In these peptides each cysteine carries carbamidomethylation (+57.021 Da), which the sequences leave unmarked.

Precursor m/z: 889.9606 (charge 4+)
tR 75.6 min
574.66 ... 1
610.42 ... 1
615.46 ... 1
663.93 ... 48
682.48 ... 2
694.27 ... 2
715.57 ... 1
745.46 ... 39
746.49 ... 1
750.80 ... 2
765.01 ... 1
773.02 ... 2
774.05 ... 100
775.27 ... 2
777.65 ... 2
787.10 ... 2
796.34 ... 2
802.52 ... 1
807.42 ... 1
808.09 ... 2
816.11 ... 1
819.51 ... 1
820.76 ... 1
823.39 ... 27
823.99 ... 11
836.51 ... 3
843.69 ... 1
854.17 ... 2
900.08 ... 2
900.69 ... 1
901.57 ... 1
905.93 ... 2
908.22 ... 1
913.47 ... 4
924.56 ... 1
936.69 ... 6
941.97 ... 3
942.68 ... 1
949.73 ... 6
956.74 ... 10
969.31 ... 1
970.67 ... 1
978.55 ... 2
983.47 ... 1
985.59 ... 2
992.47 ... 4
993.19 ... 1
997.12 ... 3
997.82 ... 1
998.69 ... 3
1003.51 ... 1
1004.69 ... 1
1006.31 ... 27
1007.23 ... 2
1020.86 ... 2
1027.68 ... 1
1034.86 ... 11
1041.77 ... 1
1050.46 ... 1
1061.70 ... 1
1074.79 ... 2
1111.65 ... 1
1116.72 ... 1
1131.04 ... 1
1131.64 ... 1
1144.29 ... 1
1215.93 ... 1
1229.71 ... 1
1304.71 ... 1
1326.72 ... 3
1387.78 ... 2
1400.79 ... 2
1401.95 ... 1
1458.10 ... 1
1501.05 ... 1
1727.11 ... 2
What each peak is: 1326.72 = y10, 663.93 = y10++, 745.46 = y11++, 774.05 = y12++, 823.39 = y13++, 936.69 = y15++, 1074.79 = y17++, 796.34 = b7, 900.08 = b16++, 956.74 = b17++, 1006.31 = b18++, 1034.86 = b19++, 997.12 = b18-H2O++
Peptide candidates:
1. GKPVDLWACGVILYILLVGYPPFWDEDQHR | almost certain, 99%
Modified residues: only the fixed ones
Formula: C169H246N40O43S
Residues the ladder does not order: G1-W7, A8-L13, Y14-I15, P21-R30

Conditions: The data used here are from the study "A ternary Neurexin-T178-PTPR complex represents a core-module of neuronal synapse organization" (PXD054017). Species listed for the study: Mus musculus and Rattus norvegicus. Experimental condition: material: brain membrane fraction; treatment: control IgG affinity purification; method: Orbitrap Elite, CID top10. Proteins were digested with trypsin. Peptide fragmentation: CID. The fragment scans are low resolution (about ±0.5 m/z).